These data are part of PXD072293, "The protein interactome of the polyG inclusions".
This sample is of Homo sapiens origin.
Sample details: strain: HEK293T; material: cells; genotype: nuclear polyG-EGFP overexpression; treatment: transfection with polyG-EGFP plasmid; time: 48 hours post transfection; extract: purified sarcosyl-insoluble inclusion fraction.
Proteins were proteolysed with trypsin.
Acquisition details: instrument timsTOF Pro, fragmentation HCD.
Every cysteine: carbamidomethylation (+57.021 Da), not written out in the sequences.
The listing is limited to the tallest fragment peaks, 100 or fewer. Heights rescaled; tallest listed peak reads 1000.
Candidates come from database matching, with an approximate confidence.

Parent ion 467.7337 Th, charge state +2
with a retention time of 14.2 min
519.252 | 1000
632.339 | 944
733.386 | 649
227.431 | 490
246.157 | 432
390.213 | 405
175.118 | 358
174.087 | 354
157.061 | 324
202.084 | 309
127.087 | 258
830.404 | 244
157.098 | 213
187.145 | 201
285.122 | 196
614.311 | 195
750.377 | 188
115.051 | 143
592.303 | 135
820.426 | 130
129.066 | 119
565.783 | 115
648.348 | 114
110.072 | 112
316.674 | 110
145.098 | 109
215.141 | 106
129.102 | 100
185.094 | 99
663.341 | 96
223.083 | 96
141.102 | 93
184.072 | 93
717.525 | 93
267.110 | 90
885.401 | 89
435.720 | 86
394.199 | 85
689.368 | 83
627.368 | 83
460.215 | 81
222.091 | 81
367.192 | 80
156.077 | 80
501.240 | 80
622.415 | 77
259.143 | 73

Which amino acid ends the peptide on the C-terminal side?
The residue is arginine (R).

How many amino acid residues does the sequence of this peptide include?
8 residues long.

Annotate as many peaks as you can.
{"174.09": "a2", "175.12": "y1", "184.07": "b2-H2O", "187.15": "int. TI-CO", "202.08": "b2", "215.14": "int. TI", "259.14": "y2-NH3", "285.12": "b3-H2O", "316.67": "y5(2+)", "367.19": "y6(2+)", "390.21": "y3", "501.24": "y4-H2O", "519.25": "y4", "632.34": "y5", "733.39": "y6", "820.43": "y7"}

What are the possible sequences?
1. NSTIENTR (0.99)

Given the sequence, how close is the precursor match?
The calculated m/z comes out at 467.7331, for an error of +1.4 ppm.

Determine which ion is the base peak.
Identity of m/z 519.252: y4 - the last 4 residues (ENTR), charge 1+.